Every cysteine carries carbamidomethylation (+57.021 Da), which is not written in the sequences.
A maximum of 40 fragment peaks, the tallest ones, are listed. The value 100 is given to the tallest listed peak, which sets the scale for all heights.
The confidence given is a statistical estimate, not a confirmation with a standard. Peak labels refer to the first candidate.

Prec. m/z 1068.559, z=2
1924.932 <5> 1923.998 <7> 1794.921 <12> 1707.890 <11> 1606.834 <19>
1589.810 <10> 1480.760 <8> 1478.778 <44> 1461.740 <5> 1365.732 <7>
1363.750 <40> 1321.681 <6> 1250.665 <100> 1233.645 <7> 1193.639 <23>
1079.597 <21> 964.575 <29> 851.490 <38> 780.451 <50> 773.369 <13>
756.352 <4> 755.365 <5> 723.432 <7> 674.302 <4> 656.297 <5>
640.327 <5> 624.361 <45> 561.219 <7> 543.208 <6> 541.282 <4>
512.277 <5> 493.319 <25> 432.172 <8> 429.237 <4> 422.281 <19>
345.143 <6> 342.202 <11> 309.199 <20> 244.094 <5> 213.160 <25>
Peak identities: 309.199 y2; 422.281 y3; 493.319 y4; 624.361 y5; 723.432 y6; 780.451 y7; 851.490 y8; 964.575 y9; 1079.597 y10; 1193.639 y11; 1250.665 y12; 1363.750 y13; 1478.778 y14; 1606.834 y15; 1707.890 y16; 1794.921 y17; 213.160 b2; 342.202 b3; 429.237 b4; 773.369 b7; 1233.645 y12-NH3; 1461.740 y14-NH3; 1589.810 y15-NH3; 512.277 b5-H2O; 640.327 b6-H2O; 755.365 b7-H2O; 244.094 int. QD; 345.143 int. TQD; 432.172 int. STQD
Putative peptide: VIESTQDLGNDLAGVMALQR[+6.0201]
Reliability: almost certain
Modifications: a heavy SILAC label on R20; Calculated monoisotopic mass: 2135.0988 Da; Residues the ladder does not order: V1-I2, Q19-R20

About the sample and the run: The biological material was derived from Homo sapiens. Recorded for this sample: strain: Jurkat (CD22BBz CAR clone) co-incubated with NALM6; material: cells; time: 15 min co-incubation; extract: phosphopeptides (TiO2 and Fe-NTA enrichment); fraction: high pH fraction 11. Protease for the digest: trypsin. Run on Q Exactive HF-X, fragmented with HCD.